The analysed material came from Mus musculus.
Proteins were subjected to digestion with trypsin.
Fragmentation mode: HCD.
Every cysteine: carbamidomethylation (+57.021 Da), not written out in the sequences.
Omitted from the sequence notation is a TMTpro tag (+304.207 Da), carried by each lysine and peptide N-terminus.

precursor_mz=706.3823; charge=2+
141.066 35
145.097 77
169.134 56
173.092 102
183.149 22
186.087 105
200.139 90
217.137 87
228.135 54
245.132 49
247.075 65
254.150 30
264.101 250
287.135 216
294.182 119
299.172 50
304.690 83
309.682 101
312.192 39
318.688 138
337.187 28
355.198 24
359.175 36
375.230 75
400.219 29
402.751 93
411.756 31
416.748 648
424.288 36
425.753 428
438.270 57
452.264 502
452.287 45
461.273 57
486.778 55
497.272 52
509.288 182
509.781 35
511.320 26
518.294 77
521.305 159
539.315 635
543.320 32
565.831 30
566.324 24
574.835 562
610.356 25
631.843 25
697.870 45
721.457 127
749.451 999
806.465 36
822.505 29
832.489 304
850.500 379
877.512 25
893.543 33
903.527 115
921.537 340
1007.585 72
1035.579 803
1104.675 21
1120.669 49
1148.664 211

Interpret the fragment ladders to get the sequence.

Taking the precursor at m/z 706.3823 with its charge of 2+, we get a neutral mass of 1410.750 Da.

b series | from N-terminus | start H+ (1.007):
b1 452.287: +451.280 = F with the terminal +304.21
b2 539.315: +87.028 = S
b4 749.451: +210.136 = a gap (could be L/I + P, in either order)
b5 850.500: +101.049 = T
b6 921.537: +71.037 = A
b7 1035.579: +114.042 = N
b8 1148.664: +113.085 = L/I
Between the last b ion and the whole peptide (MH+ - H2O): 245.08 = a gap (could be M + N, in either order)

That gives FS<210.136>TANL<245.08>; these steps do not settle the rest. L is written for L/I.

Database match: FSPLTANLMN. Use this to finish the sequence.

Gap 210.136 -> PL (210.137)
Gap 245.08 -> MN (245.083)
The whole peptide comes to 1410.750 Da, against 1410.750 measured.

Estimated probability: 0.99
Fragment annotation: 145.097 (TA-CO internal) | 173.092 (TA internal) | 186.087 (AN internal) | 200.139 (NL-CO internal) | 217.137 (LM-CO internal) | 228.135 (NL internal) | 245.132 (LM internal) | 247.075 (y2-NH3) | 264.101 (y2) | 287.135 (TAN internal) | 294.182 (PLT-H2O internal) | 299.172 (ANL internal) | 312.192 (PLT internal) | 359.175 (y3-H2O) | 400.219 (LTAN internal) | 424.288 (a1) | 452.287 (b1) | 497.272 (PLTAN internal) | 511.320 (a2) | 521.305 (b2-H2O) | 539.315 (b2) | 610.356 (PLTANL internal) | 697.870 (prec-NH3++) | 721.457 (a4) | 749.451 (b4) | 822.505 (a5) | 832.489 (b5-H2O) | 850.500 (b5) | 893.543 (a6) | 903.527 (b6-H2O) | 921.537 (b6) | 1007.585 (a7) | 1035.579 (b7) | 1120.669 (a8) | 1148.664 (b8)